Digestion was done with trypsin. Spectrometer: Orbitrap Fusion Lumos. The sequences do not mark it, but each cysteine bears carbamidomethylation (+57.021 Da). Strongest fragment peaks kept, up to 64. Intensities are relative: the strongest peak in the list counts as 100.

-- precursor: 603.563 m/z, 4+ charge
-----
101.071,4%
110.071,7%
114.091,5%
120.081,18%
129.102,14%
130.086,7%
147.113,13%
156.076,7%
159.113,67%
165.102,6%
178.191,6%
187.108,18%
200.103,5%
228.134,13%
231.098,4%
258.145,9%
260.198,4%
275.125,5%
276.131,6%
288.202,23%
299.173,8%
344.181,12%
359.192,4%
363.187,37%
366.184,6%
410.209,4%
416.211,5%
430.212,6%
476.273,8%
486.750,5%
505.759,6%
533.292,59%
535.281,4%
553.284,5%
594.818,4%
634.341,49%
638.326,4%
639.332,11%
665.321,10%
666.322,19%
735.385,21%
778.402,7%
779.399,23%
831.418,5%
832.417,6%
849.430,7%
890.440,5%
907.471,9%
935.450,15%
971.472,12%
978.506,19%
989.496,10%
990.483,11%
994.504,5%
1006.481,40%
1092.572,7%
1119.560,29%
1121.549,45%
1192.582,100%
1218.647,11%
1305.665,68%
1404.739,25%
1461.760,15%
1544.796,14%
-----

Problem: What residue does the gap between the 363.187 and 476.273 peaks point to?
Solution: Gap of 113.086 observed, consistent with residue mass 113.084 for leucine or isoleucine (L/I).

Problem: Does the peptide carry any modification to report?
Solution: No, there is none to report.

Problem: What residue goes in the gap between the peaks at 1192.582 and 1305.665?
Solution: With a residue mass of 113.084, leucine or isoleucine (L/I) matches the gap of 113.083.

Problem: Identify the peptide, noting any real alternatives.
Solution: SVFQGHVTHQALVGTNTTGISEK, probability 99%

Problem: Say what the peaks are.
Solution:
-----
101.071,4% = Imm-Q
110.071,7% = Imm-H
114.091,5% = ?
120.081,18% = Imm-F
129.102,14% = y(1)-H2O
130.086,7% = y(1)-NH3
147.113,13% = y(1)
156.076,7% = ?
159.113,67% = a(2)
165.102,6% = ?
178.191,6% = ?
187.108,18% = b(2)
200.103,5% = int QA
228.134,13% = ?
231.098,4% = ?
258.145,9% = y(2)-H2O
260.198,4% = ?
275.125,5% = ?
276.131,6% = ?
288.202,23% = ?
299.173,8% = ?
344.181,12% = ?
359.192,4% = y(7)-H2O^2+
363.187,37% = y(3)
366.184,6% = ?
410.209,4% = ?
416.211,5% = y(8)-H2O^2+
430.212,6% = ?
476.273,8% = y(4)
486.750,5% = ?
505.759,6% = ?
533.292,59% = y(5)
535.281,4% = ?
553.284,5% = ?
594.818,4% = ?
634.341,49% = y(6)
638.326,4% = ?
639.332,11% = ?
665.321,10% = ?
666.322,19% = ?
735.385,21% = y(7)
778.402,7% = y(15)^2+
779.399,23% = ?
831.418,5% = y(8)-H2O
832.417,6% = ?
849.430,7% = y(8)
890.440,5% = ?
907.471,9% = ?
935.450,15% = ?
971.472,12% = ?
978.506,19% = ?
989.496,10% = y(10)-H2O
990.483,11% = ?
994.504,5% = ?
1006.481,40% = ?
1092.572,7% = ?
1119.560,29% = ?
1121.549,45% = b(10)
1192.582,100% = b(11)
1218.647,11% = ?
1305.665,68% = b(12)
1404.739,25% = b(13)
1461.760,15% = b(14)
1544.796,14% = b(15)-H2O
-----

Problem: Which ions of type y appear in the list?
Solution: y1, y3, y4, y5, y6, y7, y8 and y15.

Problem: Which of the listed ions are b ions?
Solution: b2, b10, b11, b12, b13 and b14.

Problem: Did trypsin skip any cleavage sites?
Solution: None present.

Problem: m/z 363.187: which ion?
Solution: The m/z 363.187 peak is y(3), meaning the last 3 residues (SEK), charge 1+.